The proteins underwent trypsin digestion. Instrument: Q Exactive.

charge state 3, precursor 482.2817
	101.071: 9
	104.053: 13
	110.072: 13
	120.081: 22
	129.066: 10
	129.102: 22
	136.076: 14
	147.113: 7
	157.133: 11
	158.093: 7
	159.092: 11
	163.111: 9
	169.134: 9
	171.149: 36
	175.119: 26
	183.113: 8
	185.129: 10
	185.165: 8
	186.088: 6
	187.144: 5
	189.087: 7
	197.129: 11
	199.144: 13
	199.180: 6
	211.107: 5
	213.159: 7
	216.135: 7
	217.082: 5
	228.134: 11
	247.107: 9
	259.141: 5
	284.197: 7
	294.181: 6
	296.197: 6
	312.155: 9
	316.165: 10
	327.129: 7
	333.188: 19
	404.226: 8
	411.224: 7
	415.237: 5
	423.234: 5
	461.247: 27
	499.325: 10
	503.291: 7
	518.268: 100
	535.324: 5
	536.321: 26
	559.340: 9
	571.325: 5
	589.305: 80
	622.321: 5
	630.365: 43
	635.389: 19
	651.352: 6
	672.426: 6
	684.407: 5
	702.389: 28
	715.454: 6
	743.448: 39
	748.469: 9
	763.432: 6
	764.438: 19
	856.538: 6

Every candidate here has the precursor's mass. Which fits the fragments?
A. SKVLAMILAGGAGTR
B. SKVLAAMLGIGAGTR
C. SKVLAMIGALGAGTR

The answer is A, SKVLAMILAGGAGTR. Matched b and y ions per candidate: 12 for A, 6 for B and 9 for C.

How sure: 0.98
Peak identities:
mz,ion
101.071,internal AG-CO
104.053,imm M
129.066,internal AG
157.133,internal LA-CO
158.093,y1-NH3
175.119,y1
185.129,internal LA
185.165,internal VL-CO
186.088,internal AGG
213.159,internal VL
216.135,b2
259.141,y2-NH3
284.197,internal VLA
316.165,y3-NH3
333.188,y3
404.226,y4
415.237,internal VLAM
461.247,y5
499.325,b5
518.268,y6
589.305,y7
630.365,b6
702.389,y8
715.454,a7
743.448,b7
856.538,b8